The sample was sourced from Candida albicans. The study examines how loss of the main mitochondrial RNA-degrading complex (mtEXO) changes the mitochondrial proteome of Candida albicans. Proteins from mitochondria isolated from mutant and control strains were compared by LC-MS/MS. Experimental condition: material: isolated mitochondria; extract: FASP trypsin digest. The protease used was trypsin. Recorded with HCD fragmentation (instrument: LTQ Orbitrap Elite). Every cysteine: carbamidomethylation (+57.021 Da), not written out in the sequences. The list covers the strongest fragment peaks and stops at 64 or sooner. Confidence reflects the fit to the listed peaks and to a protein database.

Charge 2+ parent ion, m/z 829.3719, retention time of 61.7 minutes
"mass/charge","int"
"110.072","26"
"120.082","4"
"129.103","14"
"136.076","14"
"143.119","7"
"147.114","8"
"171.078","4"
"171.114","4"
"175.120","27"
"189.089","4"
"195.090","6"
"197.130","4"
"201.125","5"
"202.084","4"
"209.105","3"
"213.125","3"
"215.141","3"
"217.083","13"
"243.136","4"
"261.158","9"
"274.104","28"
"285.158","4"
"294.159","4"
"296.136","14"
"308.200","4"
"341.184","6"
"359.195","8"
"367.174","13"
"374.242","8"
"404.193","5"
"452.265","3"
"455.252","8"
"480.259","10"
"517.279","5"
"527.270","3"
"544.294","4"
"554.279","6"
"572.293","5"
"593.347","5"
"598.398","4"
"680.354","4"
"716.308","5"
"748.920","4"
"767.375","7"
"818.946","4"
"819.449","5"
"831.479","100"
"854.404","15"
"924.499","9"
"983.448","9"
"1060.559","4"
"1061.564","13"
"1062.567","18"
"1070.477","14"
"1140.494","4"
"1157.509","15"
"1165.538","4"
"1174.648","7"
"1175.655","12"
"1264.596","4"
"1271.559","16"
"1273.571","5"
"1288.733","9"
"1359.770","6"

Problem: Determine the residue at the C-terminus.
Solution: R, that is, arginine.

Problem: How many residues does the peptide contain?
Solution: Length: 15 residues.

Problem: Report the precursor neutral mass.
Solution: Neutral mass: 1656.729 Da; formula: (m/z − 1.00728) × 2.

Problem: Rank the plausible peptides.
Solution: TDGLNSSESSYLNDR (almost certain)

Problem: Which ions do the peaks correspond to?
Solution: y1 175.120; y3 404.193; y4 517.279; y6 767.375; y7 854.404; y8 983.448; y9 1070.477; y10 1157.509; y11 1271.559; b2 217.083; b3 274.104; y10-NH3 1140.494; a2 189.089; GLN internal 285.158; imm. Y 136.076

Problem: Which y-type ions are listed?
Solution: y1, y3, y4, y6, y7, y8, y9, y10 and y11.

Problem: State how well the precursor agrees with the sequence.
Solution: Calculation gives m/z 829.3686, hence an error of +3.9 ppm.